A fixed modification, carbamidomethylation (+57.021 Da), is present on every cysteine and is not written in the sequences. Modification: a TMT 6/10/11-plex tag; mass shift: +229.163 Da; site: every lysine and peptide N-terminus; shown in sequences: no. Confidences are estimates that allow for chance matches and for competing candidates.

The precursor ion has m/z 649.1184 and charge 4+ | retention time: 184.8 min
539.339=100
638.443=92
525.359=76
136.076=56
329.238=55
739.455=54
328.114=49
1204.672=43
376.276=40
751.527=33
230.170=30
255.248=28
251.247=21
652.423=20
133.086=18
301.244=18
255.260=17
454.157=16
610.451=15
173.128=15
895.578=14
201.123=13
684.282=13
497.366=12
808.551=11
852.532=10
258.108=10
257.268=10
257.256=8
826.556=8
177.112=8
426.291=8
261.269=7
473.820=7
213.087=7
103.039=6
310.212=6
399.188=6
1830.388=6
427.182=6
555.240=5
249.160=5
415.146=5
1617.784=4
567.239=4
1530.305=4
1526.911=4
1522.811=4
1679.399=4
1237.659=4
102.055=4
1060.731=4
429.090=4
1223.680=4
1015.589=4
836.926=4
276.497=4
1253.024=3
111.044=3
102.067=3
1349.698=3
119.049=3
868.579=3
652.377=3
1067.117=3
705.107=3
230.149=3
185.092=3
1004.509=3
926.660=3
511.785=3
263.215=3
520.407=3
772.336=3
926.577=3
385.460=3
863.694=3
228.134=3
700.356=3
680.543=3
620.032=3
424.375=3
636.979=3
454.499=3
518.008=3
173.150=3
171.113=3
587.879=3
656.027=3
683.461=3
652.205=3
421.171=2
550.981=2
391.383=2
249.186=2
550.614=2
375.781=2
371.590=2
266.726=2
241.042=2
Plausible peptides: {"VPVILGSPDDVQEYISIYK": "99%"}
Formula: C115[13C]8H195N23[15N]2O35 | Calculated monoisotopic mass: 2592.4457 Da | Mass error: -0.4 ppm
Fragment annotation:
E immonium	102.055
Y immonium	136.076
int LG	171.113
int IS-CO	173.128
int SP	185.092
int IS	201.123
int PD	213.087
int VQ	228.134
cleaved tag	230.170
int QE	258.108
a(1)	301.244
int PVI	310.212
int PDD	328.114
b(1)	329.238
y(1)	376.276
int SPDD	415.146
int QEY	421.171
b(2)	426.291
int PDDV	427.182
a(3)	497.366
b(3)	525.359
y(2)	539.339
int PDDVQ	555.240
a(4)	610.451
b(4)	638.443
y(3)	652.423
int PDDVQE	684.282
y(4)	739.455
b(5)	751.527
b(6)	808.551
y(5)	852.532
b(7)	895.578
b(10)-H2O	1204.672

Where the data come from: The sample material stems from Cyprinodon variegatus. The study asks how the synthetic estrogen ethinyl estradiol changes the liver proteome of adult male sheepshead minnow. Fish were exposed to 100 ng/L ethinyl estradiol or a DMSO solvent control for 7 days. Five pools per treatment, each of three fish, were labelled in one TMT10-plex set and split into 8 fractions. Conditions of this sample: run type: fraction series; material: liver; sex: male; TMT mix: 5 ethinyl estradiol 100 ng/L pools and 5 solvent control (DMSO) pools; time: 7 days exposure. Protease used: trypsin. The instrument used was LTQ Orbitrap Elite.